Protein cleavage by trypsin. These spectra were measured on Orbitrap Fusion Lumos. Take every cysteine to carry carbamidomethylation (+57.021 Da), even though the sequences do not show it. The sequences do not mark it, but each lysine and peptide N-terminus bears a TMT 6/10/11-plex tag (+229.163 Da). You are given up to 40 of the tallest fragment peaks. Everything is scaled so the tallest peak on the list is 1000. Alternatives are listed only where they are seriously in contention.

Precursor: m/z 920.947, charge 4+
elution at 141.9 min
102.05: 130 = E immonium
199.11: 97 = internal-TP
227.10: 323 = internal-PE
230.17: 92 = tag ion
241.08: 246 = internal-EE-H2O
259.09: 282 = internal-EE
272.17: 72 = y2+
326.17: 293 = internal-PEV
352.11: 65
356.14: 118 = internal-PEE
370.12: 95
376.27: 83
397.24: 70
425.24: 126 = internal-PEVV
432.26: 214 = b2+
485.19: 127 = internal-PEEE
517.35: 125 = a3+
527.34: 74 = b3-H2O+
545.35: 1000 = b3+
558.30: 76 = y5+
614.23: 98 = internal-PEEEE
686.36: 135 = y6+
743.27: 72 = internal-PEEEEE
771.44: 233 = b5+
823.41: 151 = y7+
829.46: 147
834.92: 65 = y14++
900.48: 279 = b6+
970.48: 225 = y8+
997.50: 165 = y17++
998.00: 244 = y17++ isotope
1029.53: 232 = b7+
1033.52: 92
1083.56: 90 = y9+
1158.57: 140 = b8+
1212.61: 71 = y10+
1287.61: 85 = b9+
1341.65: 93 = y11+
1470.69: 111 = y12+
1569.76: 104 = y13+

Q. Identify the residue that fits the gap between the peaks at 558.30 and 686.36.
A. The step is 128.06; glutamine (Q) has residue mass 128.06 and matches it.

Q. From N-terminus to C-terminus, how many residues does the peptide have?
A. Residues: 30.

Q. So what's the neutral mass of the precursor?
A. 3679.759 Da, found by subtracting 1.00728 from the m/z and multiplying the difference by 4.

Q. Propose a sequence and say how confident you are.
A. TTIPEEEEEEEAAPEVVVEEEIFHQQGTPR - almost certain

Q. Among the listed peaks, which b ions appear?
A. b2, b3, b5, b6, b7, b8 and b9.

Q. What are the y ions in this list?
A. y2, y5, y6, y7, y8, y9, y10, y11, y12, y13, y14 and y17.

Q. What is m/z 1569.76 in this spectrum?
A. The m/z 1569.76 peak is y13+, meaning the last 13 residues (VEEEIFHQQGTPR), charge 1+.